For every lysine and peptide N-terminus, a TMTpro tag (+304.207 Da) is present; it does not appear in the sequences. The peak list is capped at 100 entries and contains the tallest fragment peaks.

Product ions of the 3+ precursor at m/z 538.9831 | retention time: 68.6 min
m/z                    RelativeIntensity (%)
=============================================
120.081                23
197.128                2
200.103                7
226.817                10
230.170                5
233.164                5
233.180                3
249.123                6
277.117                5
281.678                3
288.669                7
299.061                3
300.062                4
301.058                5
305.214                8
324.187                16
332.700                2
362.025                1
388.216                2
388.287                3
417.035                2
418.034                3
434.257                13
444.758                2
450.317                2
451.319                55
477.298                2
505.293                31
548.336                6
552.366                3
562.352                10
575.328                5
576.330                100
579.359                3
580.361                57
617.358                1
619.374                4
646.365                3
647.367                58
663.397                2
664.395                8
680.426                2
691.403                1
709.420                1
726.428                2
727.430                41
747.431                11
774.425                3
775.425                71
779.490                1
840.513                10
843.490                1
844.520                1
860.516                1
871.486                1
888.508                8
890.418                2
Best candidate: EAAAQLFEK [99%]
Chemical formula: C61[13C]14H121N13[15N]4O21
Theoretical neutral mass: 1613.9274 Da
Share of listed intensity explained: 82%
Bonds covered: 8 of 8
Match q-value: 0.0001
Precursor neutral mass: 1613.927 Da
Assignments: {"576.330": "b3+", "775.425": "b5+", "647.367": "b4+", "580.361": "y2+", "451.319": "y1+", "727.430": "y3+", "505.293": "b2+", "120.081": "immonium F", "434.257": "b1+", "747.431": "a5+", "562.352": "y2-H2O+", "840.513": "y4+", "305.214": "tag ion", "888.508": "b6+", "200.103": "internal AQ", "249.123": "internal FE-CO", "548.336": "a3+", "277.117": "internal FE", "619.374": "a4+", "281.678": "y2-H2O++", "477.298": "a2+", "709.420": "y3-H2O+", "871.486": "b6-NH3+", "860.516": "a6+"}

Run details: The peptides come from proteins digested with trypsin. The measurements were made on Orbitrap Fusion Lumos.